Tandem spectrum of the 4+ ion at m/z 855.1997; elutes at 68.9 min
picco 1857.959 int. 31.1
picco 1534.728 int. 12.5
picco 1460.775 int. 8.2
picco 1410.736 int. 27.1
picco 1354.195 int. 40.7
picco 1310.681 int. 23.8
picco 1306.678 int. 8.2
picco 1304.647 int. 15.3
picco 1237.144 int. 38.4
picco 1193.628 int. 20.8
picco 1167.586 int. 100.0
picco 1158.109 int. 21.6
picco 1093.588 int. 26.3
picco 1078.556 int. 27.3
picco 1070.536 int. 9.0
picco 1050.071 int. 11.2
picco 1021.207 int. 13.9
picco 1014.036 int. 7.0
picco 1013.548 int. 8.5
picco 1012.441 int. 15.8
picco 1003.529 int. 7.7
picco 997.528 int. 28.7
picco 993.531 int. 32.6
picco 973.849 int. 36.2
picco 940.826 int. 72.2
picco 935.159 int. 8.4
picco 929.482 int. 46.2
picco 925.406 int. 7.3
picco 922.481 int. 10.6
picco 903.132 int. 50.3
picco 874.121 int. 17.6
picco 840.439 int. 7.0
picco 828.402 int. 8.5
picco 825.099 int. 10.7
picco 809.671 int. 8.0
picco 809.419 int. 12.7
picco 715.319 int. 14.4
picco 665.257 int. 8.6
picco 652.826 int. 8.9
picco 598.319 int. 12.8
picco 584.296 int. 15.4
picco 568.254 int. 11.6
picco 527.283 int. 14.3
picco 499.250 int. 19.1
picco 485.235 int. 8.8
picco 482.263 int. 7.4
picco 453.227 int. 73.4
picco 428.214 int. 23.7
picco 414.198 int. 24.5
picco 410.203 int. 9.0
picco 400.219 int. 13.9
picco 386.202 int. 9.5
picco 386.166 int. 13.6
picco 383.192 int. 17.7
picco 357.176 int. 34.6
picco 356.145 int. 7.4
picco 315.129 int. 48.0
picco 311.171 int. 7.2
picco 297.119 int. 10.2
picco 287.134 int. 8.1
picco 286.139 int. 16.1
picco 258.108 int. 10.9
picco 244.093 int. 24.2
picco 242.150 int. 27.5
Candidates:
1. ALGDAAVLSFSAESIKPLITEHPELIFN[Deamidated]FMR - confident, 99%
Modified residues: deamidation on N28; Chemical formula: C157H245N37O46S; Monoisotopic mass: 3416.7690 Da; Explained intensity: 81%; Backbone bonds with an ion: 23 of 30; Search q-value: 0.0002; Protein: Cyclic nucleotide-binding domain-containing protein (hoxI, Q79IN9); Stretches of unproven order: A1-L2, P17-I19, T20-E21, E24-L25, F29-R31
Peaks accounted for:
y3 453.23
y4 568.25
y5 715.32
y6 828.40
y8 1070.54
y9 1167.59
y9++ 584.30
y10 1304.65
y10++ 652.83
y12 1534.73
y15 1857.96
y15++ 929.48
y16++ 993.53
y17++ 1050.07
y18++ 1093.59
y19++ 1158.11
y20++ 1193.63
y21++ 1237.14
y21+++ 825.10
y22++ 1310.68
y22+++ 874.12
y23++ 1354.20
y23+++ 903.13
y24++ 1410.74
y24+++ 940.83
y25+++ 973.85
y26+++ 997.53
y27+++ 1021.21
y29+++ 1078.56
b3 242.15
b4 357.18
b5 428.21
b6 499.25
b7 598.32
b5-H2O 410.20
a5 400.22
internal GDA 244.09
internal DAA 258.11
internal LGD 286.14
internal GDAA 315.13

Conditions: The sample under study is from Cupriavidus necator H16. Conditions of this sample: strain: H16 (DSM 428); genome: GCA_000009285.2; material: whole cells; setting: chemostat steady state; medium: minimal medium, ammonium limitation (fructose carbon source); dilution rate: 0.20 per hour. Cleaved with trypsin. For these measurements the instrument was Q Exactive HF and fragmentation was done by HCD.